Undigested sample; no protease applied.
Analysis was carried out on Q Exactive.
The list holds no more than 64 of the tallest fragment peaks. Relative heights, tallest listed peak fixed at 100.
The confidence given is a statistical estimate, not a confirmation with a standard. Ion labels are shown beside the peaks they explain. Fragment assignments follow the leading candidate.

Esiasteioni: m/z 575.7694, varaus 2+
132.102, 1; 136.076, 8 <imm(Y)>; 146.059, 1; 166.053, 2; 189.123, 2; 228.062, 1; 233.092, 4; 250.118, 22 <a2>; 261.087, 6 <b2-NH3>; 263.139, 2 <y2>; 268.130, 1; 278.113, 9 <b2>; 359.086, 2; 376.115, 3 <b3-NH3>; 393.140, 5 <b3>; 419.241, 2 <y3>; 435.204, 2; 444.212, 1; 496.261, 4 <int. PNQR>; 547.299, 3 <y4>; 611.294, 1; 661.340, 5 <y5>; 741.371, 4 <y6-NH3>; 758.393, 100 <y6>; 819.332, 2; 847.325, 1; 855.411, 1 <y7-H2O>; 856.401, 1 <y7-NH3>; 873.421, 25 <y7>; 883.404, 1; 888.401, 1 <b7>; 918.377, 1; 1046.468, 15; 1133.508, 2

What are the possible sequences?
NYDPNQRPF, 99%

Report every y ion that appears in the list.
y2, y3, y4, y5, y6 and y7.

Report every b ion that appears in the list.
b2, b3 and b7.

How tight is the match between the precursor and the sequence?
The error is +3.4 ppm, given a calculated m/z of 575.7674.

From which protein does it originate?
Tyrosine-protein kinase JAK1 (JAK1, P23458), residues 829 to 837.